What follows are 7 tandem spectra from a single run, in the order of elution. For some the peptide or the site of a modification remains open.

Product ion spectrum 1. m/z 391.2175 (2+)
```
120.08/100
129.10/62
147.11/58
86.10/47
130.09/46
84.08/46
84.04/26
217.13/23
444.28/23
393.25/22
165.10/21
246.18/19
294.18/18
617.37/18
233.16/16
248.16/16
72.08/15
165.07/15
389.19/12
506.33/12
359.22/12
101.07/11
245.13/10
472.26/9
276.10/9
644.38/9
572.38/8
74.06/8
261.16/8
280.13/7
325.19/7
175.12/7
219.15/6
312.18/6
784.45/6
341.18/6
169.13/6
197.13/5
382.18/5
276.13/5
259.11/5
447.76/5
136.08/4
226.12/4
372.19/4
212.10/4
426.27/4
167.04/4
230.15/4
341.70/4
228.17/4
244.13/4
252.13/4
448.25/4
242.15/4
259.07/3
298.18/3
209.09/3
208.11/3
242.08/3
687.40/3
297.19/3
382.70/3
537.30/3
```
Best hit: none found

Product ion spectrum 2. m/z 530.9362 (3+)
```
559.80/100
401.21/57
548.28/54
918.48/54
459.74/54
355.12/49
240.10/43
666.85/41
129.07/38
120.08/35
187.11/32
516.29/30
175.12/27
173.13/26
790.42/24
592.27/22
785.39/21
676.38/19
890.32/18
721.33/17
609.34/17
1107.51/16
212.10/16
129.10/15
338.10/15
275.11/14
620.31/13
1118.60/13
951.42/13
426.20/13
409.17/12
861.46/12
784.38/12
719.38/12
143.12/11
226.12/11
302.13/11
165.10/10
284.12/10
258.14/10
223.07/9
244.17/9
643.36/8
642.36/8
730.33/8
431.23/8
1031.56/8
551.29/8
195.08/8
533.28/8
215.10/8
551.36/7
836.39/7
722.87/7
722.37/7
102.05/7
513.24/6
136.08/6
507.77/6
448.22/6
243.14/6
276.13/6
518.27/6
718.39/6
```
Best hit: unidentified

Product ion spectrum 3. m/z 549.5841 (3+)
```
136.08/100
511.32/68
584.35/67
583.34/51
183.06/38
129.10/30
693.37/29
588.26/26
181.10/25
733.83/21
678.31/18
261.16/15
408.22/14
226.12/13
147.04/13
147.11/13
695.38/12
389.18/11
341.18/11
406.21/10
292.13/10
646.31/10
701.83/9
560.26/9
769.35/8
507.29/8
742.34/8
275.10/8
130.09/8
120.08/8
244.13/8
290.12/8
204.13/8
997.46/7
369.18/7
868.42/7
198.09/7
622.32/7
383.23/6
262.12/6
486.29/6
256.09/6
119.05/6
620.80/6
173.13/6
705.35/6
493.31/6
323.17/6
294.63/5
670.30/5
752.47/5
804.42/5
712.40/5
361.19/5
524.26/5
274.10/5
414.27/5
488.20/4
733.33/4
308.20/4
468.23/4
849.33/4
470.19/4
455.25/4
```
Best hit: unknown

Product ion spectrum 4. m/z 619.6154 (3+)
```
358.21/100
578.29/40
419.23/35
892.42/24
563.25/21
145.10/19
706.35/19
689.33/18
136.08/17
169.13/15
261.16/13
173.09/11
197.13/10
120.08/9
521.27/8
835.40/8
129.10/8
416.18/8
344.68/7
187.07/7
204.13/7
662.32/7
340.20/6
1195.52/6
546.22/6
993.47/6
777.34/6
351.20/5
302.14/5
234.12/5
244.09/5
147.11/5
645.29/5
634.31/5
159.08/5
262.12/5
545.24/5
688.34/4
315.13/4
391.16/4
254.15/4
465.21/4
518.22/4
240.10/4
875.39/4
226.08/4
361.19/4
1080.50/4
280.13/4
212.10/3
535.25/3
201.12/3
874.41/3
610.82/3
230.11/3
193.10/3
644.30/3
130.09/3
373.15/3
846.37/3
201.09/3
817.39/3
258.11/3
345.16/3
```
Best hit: no peptide assigned

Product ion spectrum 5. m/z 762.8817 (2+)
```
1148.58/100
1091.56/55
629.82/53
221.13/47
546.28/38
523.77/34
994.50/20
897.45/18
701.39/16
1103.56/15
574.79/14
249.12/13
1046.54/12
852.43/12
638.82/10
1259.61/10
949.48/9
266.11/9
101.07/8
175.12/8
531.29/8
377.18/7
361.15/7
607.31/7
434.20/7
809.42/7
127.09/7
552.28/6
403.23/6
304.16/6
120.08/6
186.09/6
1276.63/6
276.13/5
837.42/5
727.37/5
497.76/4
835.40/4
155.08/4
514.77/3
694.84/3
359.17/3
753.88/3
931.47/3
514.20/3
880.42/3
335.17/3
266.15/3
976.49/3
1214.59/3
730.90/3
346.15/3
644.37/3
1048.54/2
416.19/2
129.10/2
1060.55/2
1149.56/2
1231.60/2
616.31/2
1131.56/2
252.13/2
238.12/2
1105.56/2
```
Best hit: unknown

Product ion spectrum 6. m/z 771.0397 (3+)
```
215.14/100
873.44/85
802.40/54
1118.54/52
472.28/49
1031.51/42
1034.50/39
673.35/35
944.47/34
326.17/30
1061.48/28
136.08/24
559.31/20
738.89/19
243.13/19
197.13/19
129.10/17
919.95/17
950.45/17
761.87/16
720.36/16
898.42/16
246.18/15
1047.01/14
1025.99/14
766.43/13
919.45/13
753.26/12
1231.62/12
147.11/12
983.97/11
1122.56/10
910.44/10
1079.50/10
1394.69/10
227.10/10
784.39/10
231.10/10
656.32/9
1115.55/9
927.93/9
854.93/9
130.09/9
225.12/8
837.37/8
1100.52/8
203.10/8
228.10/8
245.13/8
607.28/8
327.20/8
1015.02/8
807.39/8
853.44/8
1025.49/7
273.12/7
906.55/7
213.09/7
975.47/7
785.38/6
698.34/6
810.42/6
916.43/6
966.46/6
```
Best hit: none found

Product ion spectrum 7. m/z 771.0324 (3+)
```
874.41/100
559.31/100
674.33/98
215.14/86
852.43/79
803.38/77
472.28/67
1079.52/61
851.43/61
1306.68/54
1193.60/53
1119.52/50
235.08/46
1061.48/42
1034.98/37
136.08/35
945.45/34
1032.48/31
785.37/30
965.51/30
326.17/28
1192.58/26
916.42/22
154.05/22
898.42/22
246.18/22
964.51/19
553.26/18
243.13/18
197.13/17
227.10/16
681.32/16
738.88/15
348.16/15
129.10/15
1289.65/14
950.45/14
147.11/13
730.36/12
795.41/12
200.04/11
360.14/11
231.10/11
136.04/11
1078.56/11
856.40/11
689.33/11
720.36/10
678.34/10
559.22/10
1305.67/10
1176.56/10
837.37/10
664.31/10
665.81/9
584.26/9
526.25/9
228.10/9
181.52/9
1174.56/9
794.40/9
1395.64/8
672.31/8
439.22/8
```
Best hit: no confident match
Seems to contain ions of: SM(+15.99)LNNLGLQNYEK, 2+, precursor 770.38. Ions: 147.11 -> y1, 235.08 -> b2, 348.16 -> b3, 439.22 -> y3, 553.26 -> y4, 681.32 -> y5, 689.33 -> b6, 794.40 -> y6, 851.43 -> y7, 964.51 -> y8, 1078.56 -> y9, 1305.67 -> y11

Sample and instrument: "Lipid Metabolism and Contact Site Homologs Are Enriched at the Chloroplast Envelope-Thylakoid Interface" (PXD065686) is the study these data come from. Source organism: Lathyrus oleraceus. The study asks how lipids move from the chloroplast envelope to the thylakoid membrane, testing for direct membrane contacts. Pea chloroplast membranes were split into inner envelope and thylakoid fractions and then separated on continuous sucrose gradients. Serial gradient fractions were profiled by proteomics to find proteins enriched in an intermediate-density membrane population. Experimental condition: material: chloroplast membrane fraction; extract: sucrose gradient membrane fraction, in-gel tryptic digest. Digestion: trypsin. Tandem mass spectra were obtained on Orbitrap Eclipse.